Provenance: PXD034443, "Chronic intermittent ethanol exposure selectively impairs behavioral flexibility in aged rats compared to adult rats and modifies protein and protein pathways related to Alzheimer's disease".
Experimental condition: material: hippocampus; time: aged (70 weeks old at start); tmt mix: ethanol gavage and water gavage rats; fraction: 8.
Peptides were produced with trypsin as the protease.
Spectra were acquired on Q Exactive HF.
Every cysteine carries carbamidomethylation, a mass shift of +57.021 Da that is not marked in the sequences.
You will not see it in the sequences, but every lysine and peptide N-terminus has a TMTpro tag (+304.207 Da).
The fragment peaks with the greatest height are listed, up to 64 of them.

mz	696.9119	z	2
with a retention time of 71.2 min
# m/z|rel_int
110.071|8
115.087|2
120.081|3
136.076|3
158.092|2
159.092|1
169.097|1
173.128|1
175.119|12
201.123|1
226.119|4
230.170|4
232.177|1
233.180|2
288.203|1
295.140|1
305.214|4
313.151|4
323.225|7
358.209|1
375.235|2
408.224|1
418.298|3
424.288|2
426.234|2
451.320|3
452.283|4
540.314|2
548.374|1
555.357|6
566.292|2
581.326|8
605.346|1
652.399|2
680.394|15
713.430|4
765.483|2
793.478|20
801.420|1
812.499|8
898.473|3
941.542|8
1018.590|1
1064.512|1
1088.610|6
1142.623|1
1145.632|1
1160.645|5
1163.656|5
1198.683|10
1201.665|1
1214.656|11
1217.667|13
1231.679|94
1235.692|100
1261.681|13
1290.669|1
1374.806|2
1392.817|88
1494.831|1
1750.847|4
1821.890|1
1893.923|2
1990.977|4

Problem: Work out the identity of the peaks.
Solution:
* 120.081 = Imm-F
* 158.092 = y(1)-NH3
* 175.119 = y(1)
* 288.203 = y(2)
* 305.214 = intact tag
* 358.209 = y(3)-NH3
* 375.235 = y(3)
* 424.288 = a(1)
* 452.283 = b(1)
* 581.326 = b(2)
* 652.399 = a(3)
* 680.394 = b(3)
* 713.430 = y(6)
* 765.483 = a(4)
* 793.478 = b(4)
* 812.499 = y(7)
* 941.542 = y(8)
* 1018.590 = b(6)
* 1392.817 = parent

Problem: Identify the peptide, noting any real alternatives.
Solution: FEVIPQSIR (confidence 0.99)